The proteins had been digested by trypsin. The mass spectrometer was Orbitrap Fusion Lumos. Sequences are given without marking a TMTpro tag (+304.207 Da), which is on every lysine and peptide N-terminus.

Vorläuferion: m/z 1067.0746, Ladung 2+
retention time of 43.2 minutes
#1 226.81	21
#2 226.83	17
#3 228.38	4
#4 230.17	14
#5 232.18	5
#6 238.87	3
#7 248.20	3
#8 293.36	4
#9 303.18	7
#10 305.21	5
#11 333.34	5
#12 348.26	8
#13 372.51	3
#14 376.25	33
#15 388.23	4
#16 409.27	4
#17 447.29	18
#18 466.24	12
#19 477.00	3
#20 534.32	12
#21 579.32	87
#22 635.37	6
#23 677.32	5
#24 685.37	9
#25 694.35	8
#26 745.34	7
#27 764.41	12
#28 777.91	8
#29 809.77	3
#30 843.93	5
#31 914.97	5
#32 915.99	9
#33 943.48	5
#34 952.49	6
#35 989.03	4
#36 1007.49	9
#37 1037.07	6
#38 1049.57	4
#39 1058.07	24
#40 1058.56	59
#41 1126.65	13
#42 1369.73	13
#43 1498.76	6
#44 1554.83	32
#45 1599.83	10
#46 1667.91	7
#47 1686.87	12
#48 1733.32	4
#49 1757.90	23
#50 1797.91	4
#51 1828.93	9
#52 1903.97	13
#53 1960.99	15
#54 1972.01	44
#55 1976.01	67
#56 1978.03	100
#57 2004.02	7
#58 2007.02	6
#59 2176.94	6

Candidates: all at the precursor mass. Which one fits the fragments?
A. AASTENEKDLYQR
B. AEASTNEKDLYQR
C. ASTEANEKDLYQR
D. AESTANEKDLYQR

Answer: A (AASTENEKDLYQR). Matching b and y ions: 21 for A, 15 for B, 15 for C and 15 for D.

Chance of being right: 99%
What each peak is:
579.32 y4+
1058.56 precursor-NH3++
376.25 b1+
1554.83 b9+
1058.07 precursor-H2O++
1757.90 y12+
447.29 b2+
1126.65 y6+
1369.73 y8+
1686.87 y11+
764.41 b5+
466.24 y3+
534.32 b3+
1599.83 y10+
1007.49 b7+
685.37 y8++
915.99 b11++
348.26 a1+
694.35 y5+
777.91 b9++
1667.91 b10+
303.18 y2+
635.37 b4+
305.21 tag ion
843.93 y11++
677.32 y5-NH3+